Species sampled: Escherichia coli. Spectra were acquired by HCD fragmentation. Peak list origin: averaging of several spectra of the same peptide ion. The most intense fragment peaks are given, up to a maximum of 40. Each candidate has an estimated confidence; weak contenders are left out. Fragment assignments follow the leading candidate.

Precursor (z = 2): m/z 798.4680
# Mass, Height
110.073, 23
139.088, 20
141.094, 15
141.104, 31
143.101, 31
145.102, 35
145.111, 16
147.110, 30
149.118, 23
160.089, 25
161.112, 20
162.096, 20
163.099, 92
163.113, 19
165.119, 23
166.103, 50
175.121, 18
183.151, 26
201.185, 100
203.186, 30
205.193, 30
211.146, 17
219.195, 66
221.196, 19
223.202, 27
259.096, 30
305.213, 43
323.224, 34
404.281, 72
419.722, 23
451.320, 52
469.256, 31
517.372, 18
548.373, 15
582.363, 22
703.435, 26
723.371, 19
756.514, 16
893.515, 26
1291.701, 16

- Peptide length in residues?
  Number of residues: 9.

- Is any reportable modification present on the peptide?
  Yes, the following: an iTRAQ 8-plex tag on the N-terminus and an iTRAQ 8-plex tag on K9.

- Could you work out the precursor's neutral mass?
  That works out to 1594.921 Da: (m/z − 1.00728) × 2.

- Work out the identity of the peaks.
    451.320 y1+
  582.363 y2+
  893.515 y5+
  404.281 b1+
  517.372 b2+
  703.435 b4+
  305.213 intact tag

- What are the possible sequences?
  [iTRAQ8plex]-VLGEPVDMK[iTRAQ8plex], 0.99

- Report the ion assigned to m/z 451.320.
  For m/z 451.320, the assignment is y1+: the last residue (K), charge 1+.

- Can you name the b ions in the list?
  b1, b2 and b4.